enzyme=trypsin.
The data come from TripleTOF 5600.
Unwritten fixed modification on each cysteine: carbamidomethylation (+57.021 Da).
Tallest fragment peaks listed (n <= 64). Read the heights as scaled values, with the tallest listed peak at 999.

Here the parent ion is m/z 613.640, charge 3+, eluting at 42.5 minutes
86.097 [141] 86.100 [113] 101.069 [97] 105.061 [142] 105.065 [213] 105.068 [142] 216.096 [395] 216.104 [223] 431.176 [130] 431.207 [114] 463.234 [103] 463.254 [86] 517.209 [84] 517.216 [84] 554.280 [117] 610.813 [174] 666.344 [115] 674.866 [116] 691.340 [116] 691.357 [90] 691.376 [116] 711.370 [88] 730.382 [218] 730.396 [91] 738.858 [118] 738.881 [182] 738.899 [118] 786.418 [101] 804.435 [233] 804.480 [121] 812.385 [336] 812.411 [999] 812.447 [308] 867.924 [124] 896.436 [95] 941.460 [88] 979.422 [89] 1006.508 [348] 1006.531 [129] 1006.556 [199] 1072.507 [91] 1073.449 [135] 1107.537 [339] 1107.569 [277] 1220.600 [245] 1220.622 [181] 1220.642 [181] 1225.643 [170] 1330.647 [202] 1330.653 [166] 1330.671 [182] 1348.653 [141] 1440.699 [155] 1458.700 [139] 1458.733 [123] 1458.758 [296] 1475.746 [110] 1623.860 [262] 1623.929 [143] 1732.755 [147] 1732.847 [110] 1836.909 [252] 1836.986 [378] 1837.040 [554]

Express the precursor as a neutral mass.
(m/z − 1.00728) × 3 = 1837.898 Da.

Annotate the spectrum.
691.357,y5
804.435,y6
1006.508,y8
1107.537,y9
554.280,y9++
1220.622,y10
610.813,y10++
738.881,y12++
812.411,y13++
216.096,b2
786.418,y6-H2O
1330.671,y11-H2O
666.344,y11-NH3++
1458.733,y12-H2O
867.924,y14-NH3++
86.097,imm. L/I
101.069,imm. Q

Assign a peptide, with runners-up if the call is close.
SQFQQLTSDLLDRCK (prob. 0.99)

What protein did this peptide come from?
Chaperone protein DnaK (dnaK, A0ABM9GXV1), residues 273 to 287.